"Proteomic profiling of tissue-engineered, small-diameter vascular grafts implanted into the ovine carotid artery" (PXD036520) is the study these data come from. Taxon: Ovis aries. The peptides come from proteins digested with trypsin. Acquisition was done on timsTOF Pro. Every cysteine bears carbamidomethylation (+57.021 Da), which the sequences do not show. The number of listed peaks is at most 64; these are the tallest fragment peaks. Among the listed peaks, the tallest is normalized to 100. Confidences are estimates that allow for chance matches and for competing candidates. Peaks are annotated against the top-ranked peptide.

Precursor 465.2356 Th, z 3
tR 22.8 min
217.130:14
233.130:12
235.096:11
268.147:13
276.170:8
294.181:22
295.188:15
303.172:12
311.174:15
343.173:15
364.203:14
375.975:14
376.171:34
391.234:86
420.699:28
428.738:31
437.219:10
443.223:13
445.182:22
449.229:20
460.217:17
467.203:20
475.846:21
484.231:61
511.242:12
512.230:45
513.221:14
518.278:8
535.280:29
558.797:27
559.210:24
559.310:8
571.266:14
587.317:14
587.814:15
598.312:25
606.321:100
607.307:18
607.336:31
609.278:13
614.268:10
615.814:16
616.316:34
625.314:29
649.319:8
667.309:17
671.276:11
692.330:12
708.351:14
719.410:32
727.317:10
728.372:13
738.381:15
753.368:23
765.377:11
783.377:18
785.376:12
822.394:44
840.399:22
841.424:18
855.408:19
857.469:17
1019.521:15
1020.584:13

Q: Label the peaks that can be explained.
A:
mz,ion
294.18,y2
391.23,y3
535.28,y5
268.15,y5²⁺
606.32,y6
719.41,y7
428.74,y8²⁺
1019.52,y9
558.80,y10²⁺
587.32,y11²⁺
615.81,y12²⁺
276.17,y2-H2O
607.31,y12-NH3²⁺
587.81,y11²⁺ isotope

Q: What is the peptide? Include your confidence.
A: YGGPYHIAGSPFK (99%)

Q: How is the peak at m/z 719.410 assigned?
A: Identity of m/z 719.410: y7 - the last 7 residues (IAGSPFK), charge 1+.

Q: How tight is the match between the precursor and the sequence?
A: The expected m/z is 465.2348, making the error +1.7 ppm.

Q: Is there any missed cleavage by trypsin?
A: There are none.

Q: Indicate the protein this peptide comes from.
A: Filamin A (FLNA, A0AC11E040), residues 2561 to 2573; it is shared, with other genes numbering 1.